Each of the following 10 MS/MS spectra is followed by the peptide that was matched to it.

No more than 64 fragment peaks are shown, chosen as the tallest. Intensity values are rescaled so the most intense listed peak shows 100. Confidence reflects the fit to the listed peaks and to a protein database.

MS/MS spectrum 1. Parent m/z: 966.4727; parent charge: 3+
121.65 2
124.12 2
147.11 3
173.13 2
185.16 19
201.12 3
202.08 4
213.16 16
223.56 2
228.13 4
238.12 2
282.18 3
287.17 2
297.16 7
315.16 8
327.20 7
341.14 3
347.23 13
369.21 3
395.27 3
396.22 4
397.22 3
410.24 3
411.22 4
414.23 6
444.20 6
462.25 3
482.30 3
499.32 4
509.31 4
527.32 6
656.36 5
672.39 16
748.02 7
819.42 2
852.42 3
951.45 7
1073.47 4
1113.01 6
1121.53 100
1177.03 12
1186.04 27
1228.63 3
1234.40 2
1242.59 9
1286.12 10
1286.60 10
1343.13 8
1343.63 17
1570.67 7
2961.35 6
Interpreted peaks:
  147.11 y1
  347.23 y3
  462.25 y4
  672.39 y6
  951.45 y17 2+
  1121.53 y20 2+
  1186.04 y21 2+
  1242.59 y22 2+
  1343.13 y24 2+
  213.16 b2
  327.20 b3
  414.23 b4
  527.32 b5
  656.36 b6
  1113.01 y20-NH3 2+
  1177.03 y21-H2O 2+
  396.22 b4-H2O
  509.31 b5-H2O
  185.16 a2
  499.32 a5
  173.13 SL-CO internal
  201.12 SL internal
  202.08 NS internal
  228.13 LN internal
  297.16 LNS-H2O internal
  315.16 LNS internal
  341.14 EPN internal
  444.20 NSLE internal
  1343.63 y24 2+ isotope
Rank 1: VLNSLEPNEAQESEEGEVRDPIDSIK, probability 90%
Calculated monoisotopic mass: 2896.3938 Da
Explained intensity: 80%
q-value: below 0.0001

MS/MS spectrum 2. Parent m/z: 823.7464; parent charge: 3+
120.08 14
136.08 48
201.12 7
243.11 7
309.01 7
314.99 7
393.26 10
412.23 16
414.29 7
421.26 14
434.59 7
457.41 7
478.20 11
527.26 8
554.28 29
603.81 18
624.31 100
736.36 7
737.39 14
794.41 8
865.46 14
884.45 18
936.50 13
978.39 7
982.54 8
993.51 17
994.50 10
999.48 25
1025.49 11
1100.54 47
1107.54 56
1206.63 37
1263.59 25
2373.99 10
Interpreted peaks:
  412.23 y3
  527.26 y4
  624.31 y5
  737.39 y6
  884.45 y7
  999.48 y8
  1100.54 y9
  1263.59 y10
  421.26 b4
  794.41 b7
  865.46 b8
  936.50 b9
  993.51 b10
  1107.54 b11
  554.28 b11 2+
  1206.63 b12
  603.81 b12 2+
  393.26 a4
  243.11 AGN internal
  478.20 PDHQ internal
  120.08 immonium F
  136.08 immonium Y
Rank 1: VLAHPEFAAGNVYTDFIPDHQK, probability 99%
Calculated monoisotopic mass: 2468.2125 Da
Explained intensity: 85%
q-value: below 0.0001

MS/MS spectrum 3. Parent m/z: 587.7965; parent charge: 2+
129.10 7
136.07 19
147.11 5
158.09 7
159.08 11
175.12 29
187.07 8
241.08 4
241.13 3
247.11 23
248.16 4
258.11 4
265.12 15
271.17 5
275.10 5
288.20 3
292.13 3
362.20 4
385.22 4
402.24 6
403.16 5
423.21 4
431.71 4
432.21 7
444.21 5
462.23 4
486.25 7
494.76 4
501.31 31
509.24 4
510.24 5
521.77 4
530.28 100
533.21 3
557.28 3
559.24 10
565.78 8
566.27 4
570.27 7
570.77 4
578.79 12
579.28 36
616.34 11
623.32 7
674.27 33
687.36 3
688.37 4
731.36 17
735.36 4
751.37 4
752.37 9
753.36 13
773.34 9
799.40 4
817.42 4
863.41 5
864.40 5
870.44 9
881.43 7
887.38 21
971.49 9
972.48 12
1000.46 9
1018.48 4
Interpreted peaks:
  175.12 y1
  288.20 y2
  402.24 y3
  501.31 y4
  616.34 y5
  731.36 y6
  494.76 y8 2+
  530.28 y9 2+
  187.07 b2
  444.21 b4
  559.24 b5
  674.27 b6
  773.34 b7
  887.38 b8
  1000.46 b9
  158.09 y1-NH3
  271.17 y2-NH3
  385.22 y3-NH3
  870.44 y7-NH3
  971.49 y8-NH3
  486.25 y8-NH3 2+
  521.77 y9-NH3 2+
  159.08 a2
  578.79 precursor-H2O 2+
  579.28 precursor-NH3 2+
Rank 1: DATRDDVNLR, probability 99%
Calculated monoisotopic mass: 1173.5738 Da
Explained intensity: 62%
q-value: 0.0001

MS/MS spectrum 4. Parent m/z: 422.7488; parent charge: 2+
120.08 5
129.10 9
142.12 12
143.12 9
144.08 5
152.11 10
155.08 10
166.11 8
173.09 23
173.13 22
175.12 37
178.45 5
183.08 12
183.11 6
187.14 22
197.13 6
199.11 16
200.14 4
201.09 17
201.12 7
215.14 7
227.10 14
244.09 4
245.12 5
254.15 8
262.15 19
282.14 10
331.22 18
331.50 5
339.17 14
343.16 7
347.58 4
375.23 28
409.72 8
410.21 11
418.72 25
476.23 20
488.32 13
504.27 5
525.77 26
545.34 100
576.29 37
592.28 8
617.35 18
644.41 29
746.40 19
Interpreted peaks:
  175.12 y1
  262.15 y2
  375.23 y3
  488.32 y4
  545.34 y5
  644.41 y6
  201.09 b2
  245.12 y2-NH3
  183.08 b2-H2O
  282.14 b3-H2O
  339.17 b4-H2O
  173.09 a2
  173.13 IS-CO internal
  183.11 IS-H2O internal
  201.12 IS internal
Rank 1: EAVGLISR, probability 99%
Calculated monoisotopic mass: 843.4814 Da
Explained intensity: 48%
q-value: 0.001

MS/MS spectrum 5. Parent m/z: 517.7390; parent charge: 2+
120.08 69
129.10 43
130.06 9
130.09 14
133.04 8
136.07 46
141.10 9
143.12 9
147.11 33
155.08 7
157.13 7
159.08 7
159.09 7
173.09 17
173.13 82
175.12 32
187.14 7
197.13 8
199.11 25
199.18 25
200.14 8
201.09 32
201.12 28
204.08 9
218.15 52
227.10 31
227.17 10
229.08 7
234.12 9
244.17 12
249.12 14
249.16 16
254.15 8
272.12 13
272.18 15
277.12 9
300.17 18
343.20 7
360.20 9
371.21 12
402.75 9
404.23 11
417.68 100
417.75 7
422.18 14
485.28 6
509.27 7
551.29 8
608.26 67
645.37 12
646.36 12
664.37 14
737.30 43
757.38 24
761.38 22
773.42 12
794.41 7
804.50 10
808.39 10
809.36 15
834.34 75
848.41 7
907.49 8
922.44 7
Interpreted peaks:
  175.12 y1
  422.18 y3
  608.26 y4
  737.30 y5
  834.34 y6
  417.68 y6 2+
  201.12 b2
  173.13 a2
  133.04 immonium C(cam)
  159.09 immonium W
Rank 1: SLPEWC(cam)SR, probability 95%
Calculated monoisotopic mass: 1033.4651 Da
Explained intensity: 35%
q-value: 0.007

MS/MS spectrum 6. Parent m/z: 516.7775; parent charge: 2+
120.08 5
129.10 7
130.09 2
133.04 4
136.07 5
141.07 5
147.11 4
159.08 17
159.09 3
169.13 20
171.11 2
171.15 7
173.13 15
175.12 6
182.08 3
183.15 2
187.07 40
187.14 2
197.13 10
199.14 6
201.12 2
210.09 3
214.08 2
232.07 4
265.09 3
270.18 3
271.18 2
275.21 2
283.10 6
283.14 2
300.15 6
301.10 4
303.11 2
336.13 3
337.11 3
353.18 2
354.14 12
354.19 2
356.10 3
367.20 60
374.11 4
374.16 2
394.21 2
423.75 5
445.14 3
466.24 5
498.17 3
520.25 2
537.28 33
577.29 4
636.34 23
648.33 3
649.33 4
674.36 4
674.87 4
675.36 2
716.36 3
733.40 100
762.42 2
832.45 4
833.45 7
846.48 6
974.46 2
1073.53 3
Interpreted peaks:
  175.12 y1
  466.24 y3
  537.28 y4
  636.34 y5
  733.40 y6
  367.20 y6 2+
  846.48 y7
  423.75 y7 2+
  187.07 b2
  300.15 b3
  520.25 y4-NH3
  716.36 y6-NH3
  159.08 a2
  169.13 PV-CO internal
  171.11 VA internal
  197.13 PV internal
  136.07 immonium Y
Rank 1: GELPVAQYR, probability 99%
Calculated monoisotopic mass: 1031.5400 Da
Explained intensity: 65%
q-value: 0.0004

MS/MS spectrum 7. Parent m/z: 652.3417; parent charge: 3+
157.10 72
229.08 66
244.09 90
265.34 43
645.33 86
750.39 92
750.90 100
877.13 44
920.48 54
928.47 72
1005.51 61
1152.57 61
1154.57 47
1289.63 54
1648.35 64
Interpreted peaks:
  1005.51 y8
  1152.57 y9
  1289.63 y10
  750.39 y12 2+
  928.47 y16 2+
  157.10 b2
  244.09 GEG internal
  750.90 y12 2+ isotope
Rank 1: VGEGLPIHFNNNDLIFR, probability 90%
Calculated monoisotopic mass: 1954.0061 Da
Explained intensity: 60%
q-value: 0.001

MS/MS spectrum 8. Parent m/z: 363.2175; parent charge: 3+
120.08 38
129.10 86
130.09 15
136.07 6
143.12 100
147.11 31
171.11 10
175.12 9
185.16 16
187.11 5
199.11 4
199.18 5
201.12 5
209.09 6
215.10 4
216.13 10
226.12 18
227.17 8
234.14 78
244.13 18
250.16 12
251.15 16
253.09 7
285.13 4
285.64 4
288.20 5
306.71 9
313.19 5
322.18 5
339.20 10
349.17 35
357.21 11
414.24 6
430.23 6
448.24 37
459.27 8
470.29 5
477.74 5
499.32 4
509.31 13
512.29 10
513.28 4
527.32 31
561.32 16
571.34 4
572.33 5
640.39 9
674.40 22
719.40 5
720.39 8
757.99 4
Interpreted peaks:
  147.11 y1
  234.14 y2
  349.17 y3
  448.24 y4
  561.32 y5
  674.40 y6
  459.27 y8 2+
  171.11 b2
  527.32 b5
  640.39 b6
  129.10 y1-H2O
  130.09 y1-NH3
  216.13 y2-H2O
  430.23 y4-H2O
  199.11 b4-NH3 2+
  509.31 b5-H2O
  143.12 a2
  357.21 precursor-H2O 3+
  187.11 VD-CO internal
  199.18 LI-CO internal
  215.10 VD internal
  227.17 LI internal
  244.13 DK internal
  470.29 LDKL internal
Rank 1: GLDKLIVDSK, probability 99%
Calculated monoisotopic mass: 1086.6285 Da
Explained intensity: 71%
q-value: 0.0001

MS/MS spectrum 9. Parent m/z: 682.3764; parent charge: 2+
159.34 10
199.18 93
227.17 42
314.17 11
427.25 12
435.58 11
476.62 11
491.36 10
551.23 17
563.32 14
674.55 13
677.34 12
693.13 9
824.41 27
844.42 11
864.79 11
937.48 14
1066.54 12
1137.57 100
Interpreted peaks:
  677.34 y6
  824.41 y7
  937.48 y8
  1066.54 y9
  1137.57 y10
  227.17 b2
  427.25 b4
  199.18 a2
  314.17 IAE internal
Rank 1: IIAELFNTVTDK, probability 90%
Calculated monoisotopic mass: 1362.7395 Da
Explained intensity: 74%
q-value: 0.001

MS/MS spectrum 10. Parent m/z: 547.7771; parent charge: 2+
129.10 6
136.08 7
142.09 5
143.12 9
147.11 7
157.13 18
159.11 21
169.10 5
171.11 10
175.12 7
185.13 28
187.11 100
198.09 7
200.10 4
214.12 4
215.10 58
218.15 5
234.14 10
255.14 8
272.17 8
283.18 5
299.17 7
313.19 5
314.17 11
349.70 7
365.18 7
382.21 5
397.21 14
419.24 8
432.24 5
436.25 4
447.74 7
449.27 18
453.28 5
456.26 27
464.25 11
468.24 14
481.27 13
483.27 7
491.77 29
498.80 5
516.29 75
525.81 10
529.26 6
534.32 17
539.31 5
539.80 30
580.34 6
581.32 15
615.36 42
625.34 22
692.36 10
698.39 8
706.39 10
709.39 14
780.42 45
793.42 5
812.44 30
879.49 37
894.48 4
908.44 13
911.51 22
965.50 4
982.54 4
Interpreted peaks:
  175.12 y1
  706.39 y6
  793.42 y7
  908.44 y8
  187.11 b2
  169.10 b2-H2O
  159.11 a2
Rank 1: SVDSPSIFSR, probability 90%
Calculated monoisotopic mass: 1093.5404 Da
Explained intensity: 16%
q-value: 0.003

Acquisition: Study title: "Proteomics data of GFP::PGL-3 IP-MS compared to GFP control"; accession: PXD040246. The specimen is from Caenorhabditis elegans. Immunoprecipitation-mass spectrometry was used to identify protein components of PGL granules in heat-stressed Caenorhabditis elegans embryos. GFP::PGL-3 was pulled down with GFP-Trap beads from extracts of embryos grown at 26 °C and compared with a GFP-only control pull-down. The sample: material: embryos; treatment: heat stress (26 °C); extract: GFP-Trap immunoprecipitation. Peptides were produced with trypsin as the protease. The peptide ions were fragmented by HCD; the mass spectrometer was Orbitrap Exploris 480.